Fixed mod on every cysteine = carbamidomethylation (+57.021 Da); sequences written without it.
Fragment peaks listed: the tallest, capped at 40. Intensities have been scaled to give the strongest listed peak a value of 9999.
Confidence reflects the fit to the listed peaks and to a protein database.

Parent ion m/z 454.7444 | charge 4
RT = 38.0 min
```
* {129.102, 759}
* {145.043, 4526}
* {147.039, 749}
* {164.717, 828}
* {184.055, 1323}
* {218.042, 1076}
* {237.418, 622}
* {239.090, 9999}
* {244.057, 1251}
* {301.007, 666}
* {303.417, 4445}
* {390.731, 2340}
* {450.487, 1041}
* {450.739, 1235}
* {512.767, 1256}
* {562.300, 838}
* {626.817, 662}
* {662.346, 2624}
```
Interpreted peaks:
ion	m/z
y6++	390.731
y8++	512.767
y9++	562.300
y10++	626.817
y11++	662.346
precursor-NH3++++	450.487
precursor-NH3++++ isotope	450.739
Proposed sequence: QVHKAEVDEHRLQAR (strong)
Modifications: none | Chemical formula: C76H126N28O24 | Precursor mass error: -0.8 ppm | Explained intensity: 28% | Cleavages seen: 5 of 14 | Source protein: Pescadillo homolog (GJ14807, B4LQD0) | Position in protein: 553-567 | Residues the ladder does not order: Q1-K4, D8-E9, H10-R15

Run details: Sample: Drosophila virilis. FLAG pull-down; on-bead trypsin digestion, reduction, alkylation, desalting; Ultimate 3000 nanoLC, 15 cm ReproSil C18-AQ column, 50-min acetonitrile gradient; Q Exactive HF, data-dependent top-10 acquisition, label-free. Recorded for this sample: treatment: FLAG pull-down of MSL2vir-FLAG; extract: anti-FLAG affinity purification, on-bead tryptic digest. The digest was prepared with trypsin. Spectra were acquired by HCD fragmentation; the instrument was Q Exactive HF.